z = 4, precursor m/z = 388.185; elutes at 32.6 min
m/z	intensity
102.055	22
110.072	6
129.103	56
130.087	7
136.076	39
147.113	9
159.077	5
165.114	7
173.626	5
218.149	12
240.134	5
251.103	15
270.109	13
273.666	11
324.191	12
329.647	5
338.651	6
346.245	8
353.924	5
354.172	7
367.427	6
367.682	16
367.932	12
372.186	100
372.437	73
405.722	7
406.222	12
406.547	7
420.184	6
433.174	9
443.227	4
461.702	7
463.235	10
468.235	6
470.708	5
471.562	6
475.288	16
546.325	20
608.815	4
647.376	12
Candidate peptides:
* M[Oxidation]GEYKDYTAEKAK, 99%
Elemental formula: C67H104N16O24S
Monoisotopic mass: 1548.7130 Da
Intensity explained: 77%
Bond coverage: 10 of 12
Precursor neutral mass: 1548.711 Da
Labelled peaks:
102.055	22	imm E
110.072	6	?
129.103	56	y1-H2O
130.087	7	y1-NH3
136.076	39	imm Y
147.113	9	y1
159.077	5	?
165.114	7	y3-NH3++
173.626	5	y3++
218.149	12	y2
240.134	5	?
251.103	15	?
270.109	13	b3-CH4SO
273.666	11	y5++
324.191	12	y6++
329.647	5	?
338.651	6	?
346.245	8	y3
353.924	5	?
354.172	7	?
367.427	6	?
367.682	16	?
367.932	12	?
372.186	100	p-CH4SO++++
372.437	73	p-CH4SO++++ isotope
405.722	7	y7++
406.222	12	?
406.547	7	?
420.184	6	?
433.174	9	b4-CH4SO
443.227	4	?
461.702	7	?
463.235	10	y8++
468.235	6	y12+++
470.708	5	?
471.562	6	?
475.288	16	y4
546.325	20	y5
608.815	4	y10++
647.376	12	y6

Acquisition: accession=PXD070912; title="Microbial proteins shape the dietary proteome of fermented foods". Conditions of this sample: material: tempeh; extract: SDS lysate, S-Trap tryptic peptides. Proteins were subjected to digestion with trypsin. Instrument: Orbitrap Exploris 480 (fragmentation by HCD).